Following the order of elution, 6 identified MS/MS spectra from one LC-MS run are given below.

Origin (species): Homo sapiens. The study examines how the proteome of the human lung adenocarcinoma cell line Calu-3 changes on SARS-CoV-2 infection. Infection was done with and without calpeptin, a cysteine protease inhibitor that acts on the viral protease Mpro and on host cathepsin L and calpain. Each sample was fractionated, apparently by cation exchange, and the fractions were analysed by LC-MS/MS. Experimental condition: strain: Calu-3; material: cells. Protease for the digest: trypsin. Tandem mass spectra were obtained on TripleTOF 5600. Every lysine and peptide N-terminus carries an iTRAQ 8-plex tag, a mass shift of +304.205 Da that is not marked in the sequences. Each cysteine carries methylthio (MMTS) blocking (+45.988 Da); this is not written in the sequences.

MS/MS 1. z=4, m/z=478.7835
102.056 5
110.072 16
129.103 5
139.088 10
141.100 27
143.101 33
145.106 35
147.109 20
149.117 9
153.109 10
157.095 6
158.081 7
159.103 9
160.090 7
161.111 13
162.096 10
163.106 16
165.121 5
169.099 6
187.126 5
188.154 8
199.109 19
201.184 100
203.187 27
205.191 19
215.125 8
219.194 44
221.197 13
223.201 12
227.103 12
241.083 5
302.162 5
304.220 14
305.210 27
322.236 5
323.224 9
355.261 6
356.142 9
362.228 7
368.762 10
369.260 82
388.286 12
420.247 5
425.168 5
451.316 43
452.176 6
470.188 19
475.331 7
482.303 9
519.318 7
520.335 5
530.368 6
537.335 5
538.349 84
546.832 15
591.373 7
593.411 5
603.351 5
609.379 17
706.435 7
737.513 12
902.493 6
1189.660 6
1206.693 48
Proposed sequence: KPEENPASK
Estimated confidence: near certain, 99%
Competing matches: none close
PTMs: only the fixed ones
Intensity explained: 38%
Observed mass: 1911.105 Da
Stretches of unproven order: P2-E3
Annotation:
- imm E, 102.056
- whole tag, 305.210
- internal PEE, 356.142
- b1++, 369.260
- y1+, 451.316
- internal PEEN, 470.188
- b3++, 482.303
- y2-H2O+, 520.335
- y2+, 538.349
- b4++, 546.832
- y3-H2O+, 591.373
- y3+, 609.379
- y4+, 706.435
- b1+, 737.513
- b5-NH3+, 1189.660
- b5+, 1206.693

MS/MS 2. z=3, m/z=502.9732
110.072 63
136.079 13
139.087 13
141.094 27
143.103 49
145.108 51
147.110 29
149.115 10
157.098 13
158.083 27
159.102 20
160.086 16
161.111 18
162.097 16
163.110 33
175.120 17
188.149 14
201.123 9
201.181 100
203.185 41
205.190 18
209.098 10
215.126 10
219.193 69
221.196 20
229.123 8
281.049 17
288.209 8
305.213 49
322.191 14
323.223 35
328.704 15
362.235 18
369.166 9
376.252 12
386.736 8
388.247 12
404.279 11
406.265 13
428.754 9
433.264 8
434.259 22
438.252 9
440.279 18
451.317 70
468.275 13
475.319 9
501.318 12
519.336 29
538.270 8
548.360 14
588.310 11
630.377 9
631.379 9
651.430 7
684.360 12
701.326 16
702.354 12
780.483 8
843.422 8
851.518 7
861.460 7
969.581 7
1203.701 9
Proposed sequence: TIHAELSK
Estimated confidence: near certain, 99%
Competing matches: none close
PTMs: only the fixed ones
Intensity explained: 21%
Observed mass: 1505.898 Da
Stretches of unproven order: none
Annotation:
- imm H, 110.072
- whole tag, 305.213
- b3++, 328.704
- b1+, 406.265
- y1+, 451.317
- b2+, 519.336
- y3+, 651.430
- y4+, 780.483
- y5+, 851.518
- b6+, 969.581

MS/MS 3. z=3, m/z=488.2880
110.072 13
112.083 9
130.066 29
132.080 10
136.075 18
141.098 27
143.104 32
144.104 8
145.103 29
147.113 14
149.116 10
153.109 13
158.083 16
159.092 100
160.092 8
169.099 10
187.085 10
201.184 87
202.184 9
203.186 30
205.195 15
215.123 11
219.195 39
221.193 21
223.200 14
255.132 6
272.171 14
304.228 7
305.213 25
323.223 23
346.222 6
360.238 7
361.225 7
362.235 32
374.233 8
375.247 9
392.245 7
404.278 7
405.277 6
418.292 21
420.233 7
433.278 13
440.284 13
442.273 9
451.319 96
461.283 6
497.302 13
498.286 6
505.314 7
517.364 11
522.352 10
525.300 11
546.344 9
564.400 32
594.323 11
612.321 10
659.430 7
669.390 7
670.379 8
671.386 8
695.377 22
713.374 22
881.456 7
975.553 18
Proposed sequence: GYSTWLK
Estimated confidence: near certain, 98%
Competing matches: none close
PTMs: only the fixed ones
Intensity explained: 35%
Observed mass: 1461.842 Da
Stretches of unproven order: none
Annotation:
- imm Y, 136.075
- imm W, 159.092
- whole tag, 305.213
- b1+, 362.235
- y1+, 451.319
- a2+, 497.302
- b2+, 525.300
- y2+, 564.400
- b3-H2O+, 594.323
- b3+, 612.321
- b4-H2O+, 695.377
- b4+, 713.374
- b5-H2O+, 881.456

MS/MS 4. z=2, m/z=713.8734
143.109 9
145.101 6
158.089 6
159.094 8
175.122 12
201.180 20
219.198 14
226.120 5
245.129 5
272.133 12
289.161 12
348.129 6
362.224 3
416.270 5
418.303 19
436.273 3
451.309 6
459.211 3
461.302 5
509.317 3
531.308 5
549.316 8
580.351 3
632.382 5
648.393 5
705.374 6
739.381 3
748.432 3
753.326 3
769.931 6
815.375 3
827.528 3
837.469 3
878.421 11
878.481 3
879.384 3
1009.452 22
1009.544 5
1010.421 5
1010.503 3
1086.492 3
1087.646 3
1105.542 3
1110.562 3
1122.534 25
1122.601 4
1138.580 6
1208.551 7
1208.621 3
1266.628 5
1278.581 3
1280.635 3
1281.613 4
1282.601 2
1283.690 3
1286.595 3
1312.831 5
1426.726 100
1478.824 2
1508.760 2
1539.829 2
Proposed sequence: LMMSELENR
Estimated confidence: very likely, 95%
Competing matches: none close
PTMs: only the fixed ones
Intensity explained: 24%
Observed mass: 1425.732 Da
Stretches of unproven order: M3-L6
Annotation:
- y1+, 175.122
- y2-NH3+, 272.133
- y2+, 289.161
- b1+, 418.303
- internal SELE, 459.211
- precursor-NH3++, 705.374
- y7+, 878.421
- y8+, 1009.452
- b6+, 1009.544
- b7+, 1138.580

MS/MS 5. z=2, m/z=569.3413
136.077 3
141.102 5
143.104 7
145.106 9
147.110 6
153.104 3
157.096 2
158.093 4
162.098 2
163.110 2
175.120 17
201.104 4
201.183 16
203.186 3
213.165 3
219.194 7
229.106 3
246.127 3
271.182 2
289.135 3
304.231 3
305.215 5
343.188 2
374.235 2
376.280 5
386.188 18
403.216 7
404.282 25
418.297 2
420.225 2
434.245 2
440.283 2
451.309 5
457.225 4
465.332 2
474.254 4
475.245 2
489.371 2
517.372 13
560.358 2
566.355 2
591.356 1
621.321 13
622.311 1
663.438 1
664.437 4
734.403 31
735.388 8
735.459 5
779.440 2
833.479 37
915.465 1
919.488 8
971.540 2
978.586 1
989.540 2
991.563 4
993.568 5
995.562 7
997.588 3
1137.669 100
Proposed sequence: VLFAPMR
Estimated confidence: near certain, 98%
Competing matches: none close
PTMs: only the fixed ones
Intensity explained: 36%
Observed mass: 1136.668 Da
Stretches of unproven order: P5-M6
Annotation:
- y1-NH3+, 158.093
- y1+, 175.120
- y2-NH3+, 289.135
- whole tag, 305.215
- a1+, 376.280
- y3-NH3+, 386.188
- y3+, 403.216
- b1+, 404.282
- y4-NH3+, 457.225
- y4+, 474.254
- a2+, 489.371
- b2+, 517.372
- y5+, 621.321
- b3+, 664.437
- y6+, 734.403
- b4+, 735.459

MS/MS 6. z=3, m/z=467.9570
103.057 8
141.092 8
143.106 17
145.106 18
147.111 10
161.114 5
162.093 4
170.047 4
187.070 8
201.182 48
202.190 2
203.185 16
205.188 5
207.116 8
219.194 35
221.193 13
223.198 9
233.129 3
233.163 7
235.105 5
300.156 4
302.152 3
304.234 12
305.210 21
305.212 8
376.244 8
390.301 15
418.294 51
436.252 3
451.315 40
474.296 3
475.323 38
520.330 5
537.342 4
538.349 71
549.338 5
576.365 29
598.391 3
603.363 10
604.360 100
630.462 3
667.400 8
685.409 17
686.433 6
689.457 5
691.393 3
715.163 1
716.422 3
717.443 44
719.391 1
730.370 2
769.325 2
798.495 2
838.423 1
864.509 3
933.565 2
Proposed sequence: IGELFSK
Estimated confidence: near certain, 99%
Competing matches: none close
PTMs: only the fixed ones
Intensity explained: 58%
Observed mass: 1400.849 Da
Stretches of unproven order: none
Annotation:
- internal GE, 187.070
- internal FS, 235.105
- internal GEL, 300.156
- whole tag, 305.212
- a1+, 390.301
- b1+, 418.294
- y1+, 451.315
- b2+, 475.323
- y2-H2O+, 520.330
- y2+, 538.349
- a3+, 576.365
- b3+, 604.360
- y3-H2O+, 667.400
- y3+, 685.409
- b4+, 717.443
- y4+, 798.495
- b5+, 864.509